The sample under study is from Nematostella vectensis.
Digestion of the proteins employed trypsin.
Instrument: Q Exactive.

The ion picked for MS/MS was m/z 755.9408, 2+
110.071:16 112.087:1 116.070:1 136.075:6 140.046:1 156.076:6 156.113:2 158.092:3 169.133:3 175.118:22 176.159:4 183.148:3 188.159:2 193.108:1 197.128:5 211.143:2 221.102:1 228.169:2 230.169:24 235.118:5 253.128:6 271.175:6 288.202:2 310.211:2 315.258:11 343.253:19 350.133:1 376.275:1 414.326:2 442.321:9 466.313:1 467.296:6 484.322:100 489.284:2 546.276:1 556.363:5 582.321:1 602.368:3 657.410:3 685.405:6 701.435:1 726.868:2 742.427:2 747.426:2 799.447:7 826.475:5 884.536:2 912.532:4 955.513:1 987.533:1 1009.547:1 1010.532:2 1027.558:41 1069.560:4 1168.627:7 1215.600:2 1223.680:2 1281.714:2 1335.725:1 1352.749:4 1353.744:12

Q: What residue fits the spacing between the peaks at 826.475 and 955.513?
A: Difference 129.038, in line with glutamate (E) (residue mass 129.043).

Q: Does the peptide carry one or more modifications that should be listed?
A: Yep: a TMT 6/10/11-plex tag on the N-terminus.

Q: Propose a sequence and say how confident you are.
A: [TMT6plex]-IVNEGGIDPVLR
Certainty: confident, 99%

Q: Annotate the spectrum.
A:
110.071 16 unassigned
112.087 1 immonium R-NH3
116.070 1 unassigned
136.075 6 unassigned
140.046 1 unassigned
156.076 6 unassigned
156.113 2 unassigned
158.092 3 y1-NH3
169.133 3 internal PV-CO
175.118 22 y1
176.159 4 unassigned
183.148 3 unassigned
188.159 2 unassigned
193.108 1 unassigned
197.128 5 internal PV
211.143 2 unassigned
221.102 1 unassigned
228.169 2 unassigned
230.169 24 intact tag
235.118 5 unassigned
253.128 6 unassigned
271.175 6 y2-NH3
288.202 2 y2
310.211 2 internal PVL
315.258 11 a1
343.253 19 b1
350.133 1 unassigned
376.275 1 unassigned
414.326 2 a2
442.321 9 b2
466.313 1 y4-H2O
467.296 6 y4-NH3
484.322 100 y4
489.284 2 unassigned
546.276 1 unassigned
556.363 5 b3
582.321 1 y5-NH3
602.368 3 unassigned
657.410 3 a4
685.405 6 b4
701.435 1 unassigned
726.868 2 unassigned
742.427 2 b5
747.426 2 precursor-NH3++
799.447 7 b6
826.475 5 y8
884.536 2 a7
912.532 4 b7
955.513 1 y9
987.533 1 unassigned
1009.547 1 b8-H2O
1010.532 2 b8-NH3
1027.558 41 b8
1069.560 4 y10
1168.627 7 y11
1215.600 2 unassigned
1223.680 2 b10
1281.714 2 unassigned
1335.725 1 unassigned
1352.749 4 unassigned
1353.744 12 unassigned